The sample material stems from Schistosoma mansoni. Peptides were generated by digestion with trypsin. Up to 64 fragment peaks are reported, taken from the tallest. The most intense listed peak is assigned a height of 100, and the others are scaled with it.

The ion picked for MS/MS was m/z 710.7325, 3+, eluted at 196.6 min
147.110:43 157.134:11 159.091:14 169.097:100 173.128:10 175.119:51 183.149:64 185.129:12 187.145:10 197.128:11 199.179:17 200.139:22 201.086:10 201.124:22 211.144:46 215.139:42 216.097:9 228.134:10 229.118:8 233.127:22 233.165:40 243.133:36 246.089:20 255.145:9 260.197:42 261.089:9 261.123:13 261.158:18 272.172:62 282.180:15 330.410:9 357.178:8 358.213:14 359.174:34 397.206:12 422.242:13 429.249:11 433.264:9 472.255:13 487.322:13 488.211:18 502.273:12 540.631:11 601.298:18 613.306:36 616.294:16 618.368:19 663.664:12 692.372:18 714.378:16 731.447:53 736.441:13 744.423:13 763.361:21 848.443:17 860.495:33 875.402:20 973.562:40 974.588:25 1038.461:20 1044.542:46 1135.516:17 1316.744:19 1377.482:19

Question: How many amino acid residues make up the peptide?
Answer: It has 19 residues.

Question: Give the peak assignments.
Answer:
147.110: y1 +K
260.197: y2 +I
187.145: y3^2 +I
487.322: y4 +N
618.368: y5 +M
731.447: y6 +L
860.495: y7 +E
973.562: y8 +I
169.097: b2 +AP
282.180: b3 +I
429.249: b4 +F
1044.542: b10
422.242: y7-17^2
358.213: internal PIF
359.174: internal LMN
472.255: internal LMNI

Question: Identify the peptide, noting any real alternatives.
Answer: APIFLGSKDDIIELMNIIK (99%)

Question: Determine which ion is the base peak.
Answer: mz=169.097; ion=b2; description=the first 2 residues (AP), charge 1+

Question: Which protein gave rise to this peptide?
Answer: Fructose-1,6-bisphosphatase isozyme 2 (G4VML1), residues 318 to 336; it is shared, with other genes numbering 1.

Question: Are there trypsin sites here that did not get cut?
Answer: 1 missed, following K8.

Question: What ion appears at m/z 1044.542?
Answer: It is b10 at m/z 1044.542: the first 10 residues (APIFLGSKDD), charge 1+.